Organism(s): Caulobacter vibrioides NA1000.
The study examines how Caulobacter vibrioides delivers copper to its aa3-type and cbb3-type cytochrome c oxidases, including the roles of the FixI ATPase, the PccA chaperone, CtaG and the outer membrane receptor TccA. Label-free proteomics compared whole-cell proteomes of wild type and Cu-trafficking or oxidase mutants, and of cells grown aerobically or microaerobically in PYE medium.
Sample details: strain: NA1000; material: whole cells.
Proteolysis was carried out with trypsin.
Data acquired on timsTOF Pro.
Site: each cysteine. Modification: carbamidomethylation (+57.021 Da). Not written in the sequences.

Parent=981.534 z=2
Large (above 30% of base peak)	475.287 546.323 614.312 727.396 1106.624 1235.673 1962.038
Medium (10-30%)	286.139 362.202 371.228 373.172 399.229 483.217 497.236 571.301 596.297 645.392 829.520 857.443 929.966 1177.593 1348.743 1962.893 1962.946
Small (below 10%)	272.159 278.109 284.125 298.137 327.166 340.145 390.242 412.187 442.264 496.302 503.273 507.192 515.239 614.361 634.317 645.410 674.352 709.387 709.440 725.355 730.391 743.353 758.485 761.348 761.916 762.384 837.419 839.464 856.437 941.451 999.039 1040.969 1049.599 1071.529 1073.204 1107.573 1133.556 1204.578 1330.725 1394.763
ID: VDAISQIEGGYALVAITNK [99%]
Modifications: none
Elemental formula: C87H144N22O29
Calculated monoisotopic mass: 1961.0470 Da
Matched intensity: 63%
Cleavages seen: 12 of 18
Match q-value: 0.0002
Organism: Caulobacter vibrioides
Observed mass: 1961.053 Da
Specificity: one end was not made by the enzyme
Order not fixed by the main ion series: V1-A3, S5-Q6, G10-Y11, T17-K19
Peak identities: 362.202: y3, 475.287: y4, 546.323: y5, 645.392: y6, 758.485: y7, 829.520: y8, 1049.599: y10, 1106.624: y11, 1235.673: y12, 1348.743: y13, 286.139: b3, 399.229: b4, 614.312: b6, 727.396: b7, 856.437: b8, 1133.556: b11, 1204.578: b12, 1330.725: y13-H2O, 730.391: y14-NH3++, 596.297: b6-H2O, 709.387: b7-H2O, 371.228: a4, 1962.038: precursor, 272.159: AIS internal, 442.264: ISQI internal